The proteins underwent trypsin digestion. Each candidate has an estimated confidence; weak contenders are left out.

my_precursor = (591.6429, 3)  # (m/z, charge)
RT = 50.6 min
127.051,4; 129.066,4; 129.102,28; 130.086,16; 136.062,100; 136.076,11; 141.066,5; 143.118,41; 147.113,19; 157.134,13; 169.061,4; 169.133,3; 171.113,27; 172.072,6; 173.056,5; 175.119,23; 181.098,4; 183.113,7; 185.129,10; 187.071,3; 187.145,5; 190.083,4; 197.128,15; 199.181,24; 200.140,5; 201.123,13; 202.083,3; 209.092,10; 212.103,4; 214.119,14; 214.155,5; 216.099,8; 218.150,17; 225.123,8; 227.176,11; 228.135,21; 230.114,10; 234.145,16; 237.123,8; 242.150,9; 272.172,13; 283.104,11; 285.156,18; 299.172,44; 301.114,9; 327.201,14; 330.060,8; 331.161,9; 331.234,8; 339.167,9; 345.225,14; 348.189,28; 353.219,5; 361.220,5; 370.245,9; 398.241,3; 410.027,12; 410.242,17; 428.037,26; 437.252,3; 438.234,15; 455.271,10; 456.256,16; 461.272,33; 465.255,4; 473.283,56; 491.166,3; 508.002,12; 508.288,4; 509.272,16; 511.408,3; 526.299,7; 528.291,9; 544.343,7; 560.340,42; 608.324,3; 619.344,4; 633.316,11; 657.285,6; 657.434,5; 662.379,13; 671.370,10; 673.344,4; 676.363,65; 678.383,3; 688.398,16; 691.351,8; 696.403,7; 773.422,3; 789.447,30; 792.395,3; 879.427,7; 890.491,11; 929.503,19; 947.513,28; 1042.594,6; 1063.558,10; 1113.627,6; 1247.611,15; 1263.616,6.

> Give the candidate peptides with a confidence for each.
NGQQLDLNTLGNSSLAK
Reliability: very strong, 99%
Close rivals: none

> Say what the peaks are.
- 129.102: y1-H2O
- 130.086: y1-NH3
- 147.113: y1
- 172.072: b2
- 200.140: y2-H2O
- 201.123: y2-NH3
- 218.150: y2
- 283.104: b3-NH3
- 331.234: y3
- 619.344: y6
- 676.363: y7
- 789.447: y8
- 890.491: y9

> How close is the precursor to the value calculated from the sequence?
The calculated m/z equals 591.6428; accordingly, the error equals +0.2 ppm.

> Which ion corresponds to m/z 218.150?
The identity of the m/z 218.150 peak is y2: the last 2 residues (AK), charge 1+.